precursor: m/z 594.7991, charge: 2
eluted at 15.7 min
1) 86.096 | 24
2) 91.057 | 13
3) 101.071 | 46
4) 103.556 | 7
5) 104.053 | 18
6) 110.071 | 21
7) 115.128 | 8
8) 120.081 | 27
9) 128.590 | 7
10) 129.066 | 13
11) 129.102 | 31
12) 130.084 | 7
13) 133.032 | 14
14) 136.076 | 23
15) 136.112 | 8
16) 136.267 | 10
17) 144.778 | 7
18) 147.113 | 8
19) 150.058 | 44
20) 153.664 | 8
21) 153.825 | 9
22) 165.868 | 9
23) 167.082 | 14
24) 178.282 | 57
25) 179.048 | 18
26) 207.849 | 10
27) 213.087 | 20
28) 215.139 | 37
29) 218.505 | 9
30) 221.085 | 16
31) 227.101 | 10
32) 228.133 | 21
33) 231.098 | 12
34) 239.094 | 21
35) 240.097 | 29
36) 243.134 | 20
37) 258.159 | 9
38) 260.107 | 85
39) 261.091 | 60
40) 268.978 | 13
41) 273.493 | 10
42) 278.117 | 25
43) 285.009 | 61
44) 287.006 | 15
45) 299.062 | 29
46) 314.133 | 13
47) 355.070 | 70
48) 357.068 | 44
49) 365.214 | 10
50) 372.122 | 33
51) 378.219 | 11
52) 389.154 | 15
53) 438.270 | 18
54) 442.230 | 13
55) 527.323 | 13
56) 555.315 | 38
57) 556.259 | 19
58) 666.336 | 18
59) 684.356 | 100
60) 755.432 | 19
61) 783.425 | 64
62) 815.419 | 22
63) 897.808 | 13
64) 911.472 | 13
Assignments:
86.10	imm L/I
101.07	imm Q
104.05	imm M
150.06	y1
260.11	y2-H2O
261.09	y2-NH3
278.12	y2
314.13	internal PDT
442.23	b4
555.32	b5
556.26	internal PDTIE
684.36	b6
755.43	a7
783.43	b7
Candidates, best first: {"KPDTIEVQQM": "99%"}
Modifications: none; Chemical formula: C50H85N13O18S; Precursor error: -1.7 ppm; Explained intensity: 38%; Bond coverage: 6 of 9; Measured neutral mass: 1187.584 Da

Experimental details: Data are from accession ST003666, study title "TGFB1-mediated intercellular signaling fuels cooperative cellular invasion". The sample analysed here came from Homo sapiens. Sample conditions: material: conditioned medium; strain: leader subpopulation. Enzyme: trypsin. The instrument in this experiment was Thermo Orbitrap Fusion Lumos Tribrid; ions were fragmented by HCD.